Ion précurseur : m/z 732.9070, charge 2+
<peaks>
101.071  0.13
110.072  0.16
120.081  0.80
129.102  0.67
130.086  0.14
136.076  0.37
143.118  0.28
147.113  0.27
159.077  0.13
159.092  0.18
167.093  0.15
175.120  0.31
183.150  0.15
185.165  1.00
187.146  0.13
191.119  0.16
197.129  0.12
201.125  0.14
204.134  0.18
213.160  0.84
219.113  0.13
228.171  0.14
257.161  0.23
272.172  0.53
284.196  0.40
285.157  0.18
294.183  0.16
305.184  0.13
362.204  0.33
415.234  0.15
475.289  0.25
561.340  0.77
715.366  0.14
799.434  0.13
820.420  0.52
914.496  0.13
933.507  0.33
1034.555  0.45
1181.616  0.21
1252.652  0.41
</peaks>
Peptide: IVAFTLSD[Carbamidomethyl]PGLFK 0.75
Precursor neutral mass: 1463.799 Da
Interpreted peaks: {"120.081": "F immonium", "129.102": "y1-H2O", "130.086": "y1-NH3", "147.113": "y1", "185.165": "a2", "191.119": "int(AF-CO)", "201.125": "int(LS)", "213.160": "b2", "219.113": "int(AF)", "284.196": "b3", "294.183": "y2", "415.234": "int(PGLF)", "561.340": "y5", "820.420": "y7", "933.507": "y8", "1034.555": "y9", "1181.616": "y10", "1252.652": "y11"}

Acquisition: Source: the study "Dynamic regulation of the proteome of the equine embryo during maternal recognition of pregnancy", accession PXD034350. Source organism: Equus caballus. Sample conditions: material: embryo (conceptus). Proteolytic enzyme: trypsin. The measurements used Q Exactive HF as the mass spectrometer and HCD for fragmentation.